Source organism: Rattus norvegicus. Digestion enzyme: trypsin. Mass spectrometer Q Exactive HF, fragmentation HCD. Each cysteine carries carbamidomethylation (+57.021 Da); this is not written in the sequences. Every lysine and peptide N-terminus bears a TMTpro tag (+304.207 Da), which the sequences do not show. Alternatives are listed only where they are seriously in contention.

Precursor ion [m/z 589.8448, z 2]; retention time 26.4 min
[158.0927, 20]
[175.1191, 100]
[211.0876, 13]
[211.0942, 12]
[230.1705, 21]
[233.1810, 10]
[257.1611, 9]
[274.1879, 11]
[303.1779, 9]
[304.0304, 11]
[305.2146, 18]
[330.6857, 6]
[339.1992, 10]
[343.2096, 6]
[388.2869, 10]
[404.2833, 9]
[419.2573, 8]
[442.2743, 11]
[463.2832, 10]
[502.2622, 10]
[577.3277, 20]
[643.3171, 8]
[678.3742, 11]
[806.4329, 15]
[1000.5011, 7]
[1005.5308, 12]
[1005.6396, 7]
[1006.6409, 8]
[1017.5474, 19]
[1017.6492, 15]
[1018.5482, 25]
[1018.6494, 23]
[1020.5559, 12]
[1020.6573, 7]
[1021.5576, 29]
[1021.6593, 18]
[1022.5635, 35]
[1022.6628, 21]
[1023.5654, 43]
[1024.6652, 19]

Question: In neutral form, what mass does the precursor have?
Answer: Neutral mass: 1177.675 Da; formula: (m/z − 1.00728) × 2.

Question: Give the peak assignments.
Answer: [(175.1191, "y1+ +R"), (274.1879, "y2+ +V"), (463.2832, "b2+ +SA"), (577.3277, "b3+ +N"), (678.3742, "b4+ +T"), (806.4329, "b5+ +Q"), (158.0927, "y1-NH3+"), (257.1611, "y2-NH3+"), (305.2146, "tag ion")]

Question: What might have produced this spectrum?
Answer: SANTQVVR
Confidence: very high, 99%

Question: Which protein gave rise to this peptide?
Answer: Rho GTPase activating protein 1 (Arhgap1, A0A0G2JYR5), residues 380 to 387.

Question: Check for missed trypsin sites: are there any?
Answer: No.

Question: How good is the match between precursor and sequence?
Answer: That is an error of +0.9 ppm, since the calculated m/z is 589.8443.

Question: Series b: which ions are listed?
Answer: b2, b3, b4 and b5.